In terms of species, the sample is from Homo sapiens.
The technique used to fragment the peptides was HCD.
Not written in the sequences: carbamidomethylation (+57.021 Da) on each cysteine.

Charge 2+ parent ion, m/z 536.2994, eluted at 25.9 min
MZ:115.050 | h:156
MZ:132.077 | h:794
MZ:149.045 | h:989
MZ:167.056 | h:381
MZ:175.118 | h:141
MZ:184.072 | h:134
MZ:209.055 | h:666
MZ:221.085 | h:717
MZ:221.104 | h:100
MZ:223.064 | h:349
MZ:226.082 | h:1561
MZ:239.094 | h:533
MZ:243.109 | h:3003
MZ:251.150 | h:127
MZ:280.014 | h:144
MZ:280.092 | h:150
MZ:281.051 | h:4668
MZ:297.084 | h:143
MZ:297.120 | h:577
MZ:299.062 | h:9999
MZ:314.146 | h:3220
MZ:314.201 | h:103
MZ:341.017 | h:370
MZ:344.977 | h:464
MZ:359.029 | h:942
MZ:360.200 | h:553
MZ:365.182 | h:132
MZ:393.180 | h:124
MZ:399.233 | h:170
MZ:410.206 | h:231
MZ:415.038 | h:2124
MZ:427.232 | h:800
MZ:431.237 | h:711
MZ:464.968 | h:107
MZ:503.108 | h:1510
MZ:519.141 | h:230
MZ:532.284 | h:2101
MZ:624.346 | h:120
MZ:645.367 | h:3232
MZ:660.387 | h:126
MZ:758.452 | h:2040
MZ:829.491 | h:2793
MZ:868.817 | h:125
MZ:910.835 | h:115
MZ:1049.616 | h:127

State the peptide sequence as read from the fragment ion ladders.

From precursor m/z 536.2994 and charge 2+, the neutral mass comes to 1070.584 Da.

y ladder as read from the C-terminus, with water plus a proton (19.018) as the base:
y1 175.118: +156.100 = R
y3 360.200: +185.082 = a gap that fits A + N, or G + Q (order open)
y4 431.237: +71.037 = A
y5 532.284: +101.047 = T
y6 645.367: +113.083 = L/I
y7 758.452: +113.085 = L/I
y8 829.491: +71.039 = A
Between the last y ion and the whole peptide (MH+): 242.10 = a gap that fits N + Q (order open)

b ions read from the N-terminal end; the starting point is a proton (1.007):
b2 243.109: +242.102 = a gap that fits N + Q (order open)
b3 314.146: +71.037 = A
b4 427.232: +113.086 = L/I

So far the sequence reads (242.102 Da)ALLTA(185.082 Da)R, with masses in place of the unread parts. Read L as L or I.

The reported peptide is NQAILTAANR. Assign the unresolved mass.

242.102 = NQ (calculated 242.102)
185.082 = AN (calculated 185.080)
The peptide's calculated mass is 1070.583 Da.

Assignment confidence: 0.99
Labelled peaks:
y6	645.367
b3	314.146
b2	243.109
y8	829.491
y5	532.284
y7	758.452
b2-NH3	226.082
b4	427.232
y4	431.237
b3-NH3	297.120
y3	360.200
b4-NH3	410.206
a4	399.233
y1	175.118